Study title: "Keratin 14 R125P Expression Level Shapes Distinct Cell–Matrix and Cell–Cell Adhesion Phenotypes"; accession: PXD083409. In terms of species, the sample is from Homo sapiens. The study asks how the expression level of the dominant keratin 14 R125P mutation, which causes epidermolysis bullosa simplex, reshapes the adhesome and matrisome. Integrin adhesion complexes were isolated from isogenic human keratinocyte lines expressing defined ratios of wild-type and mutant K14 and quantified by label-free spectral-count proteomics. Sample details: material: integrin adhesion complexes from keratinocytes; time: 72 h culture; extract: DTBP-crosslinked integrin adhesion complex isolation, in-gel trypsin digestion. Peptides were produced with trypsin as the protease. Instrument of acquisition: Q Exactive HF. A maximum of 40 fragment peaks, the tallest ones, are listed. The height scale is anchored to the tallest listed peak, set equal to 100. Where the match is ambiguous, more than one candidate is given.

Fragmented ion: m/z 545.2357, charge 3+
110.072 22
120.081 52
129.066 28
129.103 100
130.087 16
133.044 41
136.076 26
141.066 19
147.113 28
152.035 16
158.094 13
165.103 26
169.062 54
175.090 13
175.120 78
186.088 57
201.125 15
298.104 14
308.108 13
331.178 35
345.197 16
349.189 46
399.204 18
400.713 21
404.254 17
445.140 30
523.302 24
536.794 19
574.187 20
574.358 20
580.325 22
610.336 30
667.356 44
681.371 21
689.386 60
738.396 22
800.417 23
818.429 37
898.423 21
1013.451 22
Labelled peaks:
175.120,y1
523.302,y3
580.325,y4
667.356,y5
738.396,y6
898.423,y7
1013.451,y8
186.088,b2
169.062,b2-NH3
158.094,a2
120.081,Imm-F
133.044,Imm-C(cam)
136.076,Imm-Y
What it could be:
1. GQFC(+57.02)QDC(+57.02)ASGYK(+57.02)R (confidence 75%)
Measured neutral mass: 1632.685 Da